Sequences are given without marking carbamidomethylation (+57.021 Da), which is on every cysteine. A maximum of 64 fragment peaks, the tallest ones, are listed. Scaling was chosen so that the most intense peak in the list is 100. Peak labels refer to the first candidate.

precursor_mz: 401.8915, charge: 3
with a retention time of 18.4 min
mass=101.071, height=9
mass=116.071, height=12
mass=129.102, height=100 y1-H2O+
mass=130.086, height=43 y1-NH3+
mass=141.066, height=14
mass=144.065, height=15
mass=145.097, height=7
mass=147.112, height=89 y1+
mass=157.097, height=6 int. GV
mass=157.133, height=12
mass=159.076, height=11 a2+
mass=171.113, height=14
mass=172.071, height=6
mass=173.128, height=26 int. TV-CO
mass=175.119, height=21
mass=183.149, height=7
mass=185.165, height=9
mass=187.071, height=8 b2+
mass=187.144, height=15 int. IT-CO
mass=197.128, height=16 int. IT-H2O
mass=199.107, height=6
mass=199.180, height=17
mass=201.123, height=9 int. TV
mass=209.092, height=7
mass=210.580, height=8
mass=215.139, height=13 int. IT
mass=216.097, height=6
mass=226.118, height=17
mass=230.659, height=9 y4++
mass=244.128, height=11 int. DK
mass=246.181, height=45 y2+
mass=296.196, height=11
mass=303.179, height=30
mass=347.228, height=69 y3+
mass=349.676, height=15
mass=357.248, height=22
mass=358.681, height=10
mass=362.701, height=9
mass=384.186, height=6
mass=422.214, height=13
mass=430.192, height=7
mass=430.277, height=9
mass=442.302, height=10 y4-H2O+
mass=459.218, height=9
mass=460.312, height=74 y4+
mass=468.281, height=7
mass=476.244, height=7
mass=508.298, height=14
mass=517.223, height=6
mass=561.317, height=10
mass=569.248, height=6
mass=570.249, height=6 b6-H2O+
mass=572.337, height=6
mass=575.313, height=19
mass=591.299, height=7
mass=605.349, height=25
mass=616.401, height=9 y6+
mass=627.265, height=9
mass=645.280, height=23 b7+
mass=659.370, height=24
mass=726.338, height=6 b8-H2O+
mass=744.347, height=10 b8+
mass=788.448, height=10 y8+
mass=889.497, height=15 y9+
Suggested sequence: ADKTGDGVITVK (prob. 99%)
Elemental formula: C51H90N14O19; Theoretical neutral mass: 1202.6507 Da; Precursor error: +1.7 ppm; Matched intensity: 58%; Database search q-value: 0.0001; From protein: Calcyphosin-like protein (LOC116299150, A0A6P8ICR7); Location: 121-132; Precursor neutral mass: 1202.653 Da; Order taken from the database: A1-D2, G5-D6

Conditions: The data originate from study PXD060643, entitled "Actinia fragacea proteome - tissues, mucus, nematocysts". The sample is from Actinia fragacea. Experimental condition: material: nematocysts; extract: SDT buffer protein extract, trypsin digest. Cleaved with trypsin. Tandem mass spectra were obtained on Q Exactive HF.